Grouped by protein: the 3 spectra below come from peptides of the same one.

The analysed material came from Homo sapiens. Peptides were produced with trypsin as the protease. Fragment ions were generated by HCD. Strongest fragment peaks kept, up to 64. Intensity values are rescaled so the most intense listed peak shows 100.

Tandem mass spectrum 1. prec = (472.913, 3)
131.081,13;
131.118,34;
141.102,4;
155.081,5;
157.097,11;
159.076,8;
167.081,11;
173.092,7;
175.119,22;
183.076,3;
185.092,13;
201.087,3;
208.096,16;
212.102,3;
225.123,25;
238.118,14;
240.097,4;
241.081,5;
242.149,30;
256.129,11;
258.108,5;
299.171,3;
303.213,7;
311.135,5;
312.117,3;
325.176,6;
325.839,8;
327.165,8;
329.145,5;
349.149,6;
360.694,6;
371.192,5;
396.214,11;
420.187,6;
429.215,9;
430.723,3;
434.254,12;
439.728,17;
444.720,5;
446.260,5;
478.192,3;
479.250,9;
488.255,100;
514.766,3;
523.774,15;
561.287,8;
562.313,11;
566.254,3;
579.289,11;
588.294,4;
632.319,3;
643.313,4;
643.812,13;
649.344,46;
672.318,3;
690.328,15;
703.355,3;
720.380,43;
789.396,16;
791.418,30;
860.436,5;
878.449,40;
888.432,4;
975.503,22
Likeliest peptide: LQEAPSAASQMKR [high, 99%]
Peak identities: 131.081 internal SA-CO; 157.097 internal PS-CO; 159.076 internal SA; 167.081 internal PS-H2O; 173.092 internal EA-CO; 175.119 y1; 183.076 internal EA-H2O; 185.092 internal PS; 201.087 internal EA; 225.123 b2-NH3; 238.118 internal APS-H2O; 240.097 internal QE-H2O; 242.149 b2; 256.129 internal APS; 258.108 internal QE; 303.213 y2; 311.135 internal QEA-H2O; 325.176 y5^2+; 327.165 internal APSA; 329.145 internal QEA; 360.694 y6^2+; 371.192 b3; 396.214 y7^2+; 430.723 y8-H2O^2+; 434.254 y3; 439.728 y8^2+; 479.250 y9-H2O^2+; 488.255 y9^2+; 514.766 y10-H2O^2+; 523.774 y10^2+; 562.313 y4; 579.289 y11-H2O^2+; 588.294 y11^2+; 632.319 y5-NH3; 643.313 y12-H2O^2+; 643.812 y12-NH3^2+; 649.344 y5; 703.355 y6-NH3; 720.380 y6; 791.418 y7; 860.436 y8-H2O; 878.449 y8; 975.503 y9

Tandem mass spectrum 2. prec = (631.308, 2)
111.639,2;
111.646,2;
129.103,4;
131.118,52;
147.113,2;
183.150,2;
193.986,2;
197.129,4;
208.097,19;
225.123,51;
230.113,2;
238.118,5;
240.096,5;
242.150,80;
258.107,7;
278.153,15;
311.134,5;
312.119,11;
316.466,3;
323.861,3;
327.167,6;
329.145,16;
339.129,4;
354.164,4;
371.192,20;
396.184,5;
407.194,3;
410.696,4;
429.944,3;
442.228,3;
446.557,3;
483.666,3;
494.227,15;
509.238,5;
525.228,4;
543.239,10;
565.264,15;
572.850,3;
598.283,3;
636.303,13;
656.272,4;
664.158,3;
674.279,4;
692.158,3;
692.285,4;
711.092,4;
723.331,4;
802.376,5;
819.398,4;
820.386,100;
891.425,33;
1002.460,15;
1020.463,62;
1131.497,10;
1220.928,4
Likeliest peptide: LQEAPSAASQ[+0.9840]MK [high, 99%]
Peak identities: 129.103 y1-H2O; 147.113 y1; 225.123 b2-NH3; 230.113 internal SAA; 240.096 internal QE-H2O; 242.150 b2; 258.107 internal QE; 278.153 y2; 311.134 internal QEA-H2O; 327.167 internal APSA; 329.145 internal QEA; 354.164 b3-NH3; 371.192 b3; 407.194 y3; 410.696 y8^2+; 442.228 b4; 494.227 y4; 543.239 internal PSAASQ[+0.9840]; 565.264 y5; 636.303 y6; 723.331 y7; 802.376 y8-H2O; 820.386 y8; 891.425 y9; 1002.460 y10-H2O; 1020.463 y10; 1131.497 y11-NH3

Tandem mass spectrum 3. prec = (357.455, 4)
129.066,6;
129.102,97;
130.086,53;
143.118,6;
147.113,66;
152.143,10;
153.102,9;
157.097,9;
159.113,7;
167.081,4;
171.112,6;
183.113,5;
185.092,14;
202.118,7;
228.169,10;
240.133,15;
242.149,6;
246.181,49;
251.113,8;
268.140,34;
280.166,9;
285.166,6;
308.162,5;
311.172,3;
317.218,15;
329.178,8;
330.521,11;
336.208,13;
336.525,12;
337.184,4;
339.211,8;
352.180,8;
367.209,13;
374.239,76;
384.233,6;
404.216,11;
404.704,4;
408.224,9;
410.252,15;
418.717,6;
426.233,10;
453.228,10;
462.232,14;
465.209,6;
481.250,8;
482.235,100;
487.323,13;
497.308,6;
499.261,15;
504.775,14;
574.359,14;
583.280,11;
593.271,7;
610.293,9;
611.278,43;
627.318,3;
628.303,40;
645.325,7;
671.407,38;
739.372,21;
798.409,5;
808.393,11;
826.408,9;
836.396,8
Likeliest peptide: QRVDEKPSLGAVK [high, 99%]
Peak identities: 129.066 internal GA; 129.102 y1-H2O; 130.086 y1-NH3; 143.118 internal LG-CO; 147.113 y1; 157.097 internal PS-CO; 159.113 y3^2+; 167.081 internal PS-H2O; 171.112 internal LG; 185.092 internal PS; 228.169 y2-H2O; 242.149 internal LGA; 246.181 y2; 268.140 b2-NH3; 285.166 b2; 317.218 y3; 329.178 internal SLGA; 336.208 y7^2+; 367.209 b3-NH3; 374.239 y4; 384.233 b3; 418.717 b7-NH3^2+; 426.233 internal PSLGA; 462.232 b8-NH3^2+; 481.250 b4-H2O; 482.235 b4-NH3; 487.323 y5; 499.261 b4; 574.359 y6; 610.293 b5-H2O; 611.278 b5-NH3; 628.303 b5; 671.407 y7; 739.372 b6-NH3

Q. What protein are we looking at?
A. Protein PRRC2B (PRRC2B, Q5JSZ5).